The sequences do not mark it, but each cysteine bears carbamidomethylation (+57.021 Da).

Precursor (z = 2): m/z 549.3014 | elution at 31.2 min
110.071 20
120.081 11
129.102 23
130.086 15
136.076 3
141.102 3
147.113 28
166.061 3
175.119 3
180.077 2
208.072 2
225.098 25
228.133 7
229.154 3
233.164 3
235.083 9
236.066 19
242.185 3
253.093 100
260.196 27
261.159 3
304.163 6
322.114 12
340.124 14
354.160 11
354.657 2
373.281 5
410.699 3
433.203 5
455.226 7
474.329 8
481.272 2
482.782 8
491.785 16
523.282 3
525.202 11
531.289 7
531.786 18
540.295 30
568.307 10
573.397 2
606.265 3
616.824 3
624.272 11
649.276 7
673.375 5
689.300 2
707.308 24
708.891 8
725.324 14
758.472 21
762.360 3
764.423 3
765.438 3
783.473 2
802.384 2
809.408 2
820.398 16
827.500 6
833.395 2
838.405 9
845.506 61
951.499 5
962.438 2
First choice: DHSGQVTILK (99%)
Modifications: none; Molecular formula: C47H80N14O16; Precursor mass error: +0.5 ppm; Explained intensity: 77%; Taxon: Homo sapiens; Measured neutral mass: 1096.588 Da; Stretches of unproven order: G4-Q5
Explained peaks:
110.071 20 imm(H)
120.081 11 ?
129.102 23 y1-H2O+
130.086 15 y1-NH3+
136.076 3 ?
141.102 3 ?
147.113 28 y1+
166.061 3 ?
175.119 3 ?
180.077 2 ?
208.072 2 ?
225.098 25 a2+
228.133 7 int. QV
229.154 3 ?
233.164 3 ?
235.083 9 b2-H2O+
236.066 19 ?
242.185 3 y2-H2O+
253.093 100 b2+
260.196 27 y2+
261.159 3 ?
304.163 6 ?
322.114 12 b3-H2O+
340.124 14 b3+
354.160 11 b7-H2O++
354.657 2 ?
373.281 5 y3+
410.699 3 b8-H2O++
433.203 5 ?
455.226 7 ?
474.329 8 y4+
481.272 2 ?
482.782 8 y9-H2O++
491.785 16 y9++
523.282 3 ?
525.202 11 b5+
531.289 7 ?
531.786 18 ?
540.295 30 parent-H2O++
568.307 10 ?
573.397 2 y5+
606.265 3 b6-H2O+
616.824 3 ?
624.272 11 b6+
649.276 7 ?
673.375 5 ?
689.300 2 ?
707.308 24 b7-H2O+
708.891 8 ?
725.324 14 b7+
758.472 21 y7+
762.360 3 ?
764.423 3 ?
765.438 3 ?
783.473 2 ?
802.384 2 ?
809.408 2 ?
820.398 16 b8-H2O+
827.500 6 y8-H2O+
833.395 2 ?
838.405 9 b8+
845.506 61 y8+
951.499 5 ?
962.438 2 ?

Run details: Species: Homo sapiens. MS/MS fragmentation: HCD.